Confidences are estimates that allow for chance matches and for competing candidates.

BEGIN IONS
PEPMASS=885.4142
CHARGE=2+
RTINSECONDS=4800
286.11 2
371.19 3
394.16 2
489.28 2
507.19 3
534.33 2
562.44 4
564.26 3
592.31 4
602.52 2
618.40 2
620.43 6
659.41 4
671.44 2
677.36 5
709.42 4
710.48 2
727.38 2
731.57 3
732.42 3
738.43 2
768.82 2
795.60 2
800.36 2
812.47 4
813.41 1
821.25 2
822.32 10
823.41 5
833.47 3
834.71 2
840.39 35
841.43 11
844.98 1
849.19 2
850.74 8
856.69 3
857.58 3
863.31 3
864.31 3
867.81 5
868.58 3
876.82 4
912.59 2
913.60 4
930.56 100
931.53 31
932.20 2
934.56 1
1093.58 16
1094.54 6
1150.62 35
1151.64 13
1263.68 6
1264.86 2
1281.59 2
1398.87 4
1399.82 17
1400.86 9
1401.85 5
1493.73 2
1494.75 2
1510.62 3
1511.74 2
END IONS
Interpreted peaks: 507.19 = b4+ | 592.31 = a5+ | 618.40 = y5+ | 620.43 = b5+ | 659.41 = b6-H2O+ | 677.36 = b6+ | 732.42 = y6+ | 812.47 = a7+ | 822.32 = b7-H2O+ | 833.47 = y7+ | 840.39 = b7+ | 841.43 = b7+ M+1 | 930.56 = y8+ | 931.53 = y8+ M+1 | 1093.58 = y9+ | 1094.54 = y9+ M+1 | 1150.62 = y10+ | 1151.64 = y10+ M+1 | 1281.59 = b11+ | 1510.62 = b13+ | 1511.74 = b13+ M+1
Assignment: LYDDLGYPTNENDLK [99%]
Modified residues: none | Calculated mass: 1768.8156 Da | Matched intensity: 68% | Cleavages seen: 9 of 14 | Measured neutral mass: 1768.814 Da

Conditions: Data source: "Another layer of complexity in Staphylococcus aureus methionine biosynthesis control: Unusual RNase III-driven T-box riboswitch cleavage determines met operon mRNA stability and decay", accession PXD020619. Species sampled: Staphylococcus aureus subsp. aureus str. Newman. Recorded for this sample: strain: Newman; material: cells; medium: chemically defined medium without methionine; treatment: methionine addition after methionine deprivation; dose: 10 mM methionine; time: 240 min after methionine addition; method: Orbitrap Elite, label-free. Digestion was done with trypsin. Peptide fragmentation: CID. MS2 resolution: low (0.5 m/z tolerance).